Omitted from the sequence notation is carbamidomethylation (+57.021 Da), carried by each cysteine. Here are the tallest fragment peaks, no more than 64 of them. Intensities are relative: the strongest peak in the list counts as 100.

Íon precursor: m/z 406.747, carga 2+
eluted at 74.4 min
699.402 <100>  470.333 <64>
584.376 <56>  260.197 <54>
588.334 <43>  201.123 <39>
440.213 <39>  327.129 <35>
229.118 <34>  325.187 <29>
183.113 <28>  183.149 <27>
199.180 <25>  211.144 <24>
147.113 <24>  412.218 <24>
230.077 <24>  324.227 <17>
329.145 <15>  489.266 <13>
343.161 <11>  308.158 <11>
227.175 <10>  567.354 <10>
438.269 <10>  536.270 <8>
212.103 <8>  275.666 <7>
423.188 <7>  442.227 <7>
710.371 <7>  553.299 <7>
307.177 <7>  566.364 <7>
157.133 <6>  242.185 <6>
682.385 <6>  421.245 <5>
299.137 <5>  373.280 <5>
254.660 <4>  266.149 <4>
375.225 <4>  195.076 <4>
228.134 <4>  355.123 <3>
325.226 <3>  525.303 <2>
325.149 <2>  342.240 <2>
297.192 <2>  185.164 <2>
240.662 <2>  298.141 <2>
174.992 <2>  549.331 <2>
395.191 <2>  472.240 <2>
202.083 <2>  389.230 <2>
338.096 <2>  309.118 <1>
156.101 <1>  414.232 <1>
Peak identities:
ion	m/z
y1	147.11
y2	260.20
y3	373.28
y4	470.33
y5	584.38
y6	699.40
b2	229.12
b3	343.16
b4	440.21
b5	553.30
y2-H2O	242.19
y5-NH3	567.35
b3-H2O	325.15
b4-NH3	423.19
b5-NH3	536.27
a2	201.12
a4	412.22
a5	525.30
int. PI-CO	183.15
int. IL-CO	199.18
int. DN-CO	202.08
int. PI	211.14
int. NP	212.10
int. IL	227.18
int. DN	230.08
int. PIL	324.23
int. NPI	325.19
int. DNP	327.13
int. NPIL	438.27
Leading candidate: LDNPILK
Confidence: 0.99
Other contenders: n/a
Monoisotopic mass: 811.4804 Da | Backbone bonds with an ion: 6 of 6 | Observed mass: 811.479 Da

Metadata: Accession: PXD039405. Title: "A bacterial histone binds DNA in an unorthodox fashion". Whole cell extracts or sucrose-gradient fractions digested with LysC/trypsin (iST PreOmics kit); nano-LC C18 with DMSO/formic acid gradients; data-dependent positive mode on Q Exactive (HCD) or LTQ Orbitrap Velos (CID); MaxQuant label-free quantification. Experimental condition: organism: Bdellovibrio bacteriovorus; material: cells; extract: whole cell extract; method: Q Exactive, HCD, 120 min gradient. The proteins underwent trypsin digestion. Dissociation method: HCD.